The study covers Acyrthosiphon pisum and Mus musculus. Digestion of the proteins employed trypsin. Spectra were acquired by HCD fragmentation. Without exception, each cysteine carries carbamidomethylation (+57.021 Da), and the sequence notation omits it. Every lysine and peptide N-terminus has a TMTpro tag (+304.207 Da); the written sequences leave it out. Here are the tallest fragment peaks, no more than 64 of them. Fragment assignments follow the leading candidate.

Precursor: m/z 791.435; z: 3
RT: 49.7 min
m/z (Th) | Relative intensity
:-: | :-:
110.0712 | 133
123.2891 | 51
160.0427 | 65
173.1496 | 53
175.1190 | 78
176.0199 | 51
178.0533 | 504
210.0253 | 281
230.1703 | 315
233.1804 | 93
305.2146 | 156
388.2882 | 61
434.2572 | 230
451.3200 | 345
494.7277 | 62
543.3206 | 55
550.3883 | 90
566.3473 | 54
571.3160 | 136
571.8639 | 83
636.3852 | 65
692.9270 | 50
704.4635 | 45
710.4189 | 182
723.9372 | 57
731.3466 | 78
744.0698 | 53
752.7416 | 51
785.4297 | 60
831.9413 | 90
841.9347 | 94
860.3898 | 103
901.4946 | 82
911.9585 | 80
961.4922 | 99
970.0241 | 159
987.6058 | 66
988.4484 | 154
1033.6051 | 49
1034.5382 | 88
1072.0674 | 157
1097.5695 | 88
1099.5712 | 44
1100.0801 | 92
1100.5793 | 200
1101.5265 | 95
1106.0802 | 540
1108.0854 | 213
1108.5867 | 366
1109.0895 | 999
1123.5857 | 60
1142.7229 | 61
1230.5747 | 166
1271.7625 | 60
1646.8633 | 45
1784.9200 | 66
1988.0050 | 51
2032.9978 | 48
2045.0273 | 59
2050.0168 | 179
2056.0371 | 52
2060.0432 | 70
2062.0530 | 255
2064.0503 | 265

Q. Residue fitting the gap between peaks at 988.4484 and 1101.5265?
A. Between the peaks lies a gap of 113.0781, matching leucine or isoleucine (L/I), for which the residue mass is 113.0841.

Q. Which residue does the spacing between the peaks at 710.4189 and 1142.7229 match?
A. Gap of 432.3040 observed, consistent with residue mass 432.3021 for lysine (K) with a TMTpro tag.

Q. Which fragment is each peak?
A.
110.0712,Imm-H
305.2146,cleaved tag
434.2572,b1
451.3200,y1
494.7277,b5 2+
543.3206,a2
550.3883,y2
571.3160,b2
571.8639,y4 2+
636.3852,y5 2+
692.9270,y6 2+
710.4189,y3
731.3466,b3
785.4297,prec-H2O 3+
831.9413,b8 2+
860.3898,b4
901.4946,y9 2+
911.9585,b9 2+
961.4922,b10 2+
970.0241,y10 2+
988.4484,b5
1101.5265,b6
1142.7229,y4
1230.5747,b7
1271.7625,y5

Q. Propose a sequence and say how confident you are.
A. EHCEQLEKCVK
Confidence: 99%

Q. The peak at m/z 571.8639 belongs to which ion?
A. Peak m/z 571.8639 -> y4 2+: the last 4 residues (KCVK), charge 2+.

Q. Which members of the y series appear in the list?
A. y1, y2, y3, y4, y5, y6, y9 and y10.

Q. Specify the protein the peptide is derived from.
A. Cytochrome b-c1 complex subunit 6, mitochondrial (Uqcrh, P99028, Mus musculus), residues 33 to 43.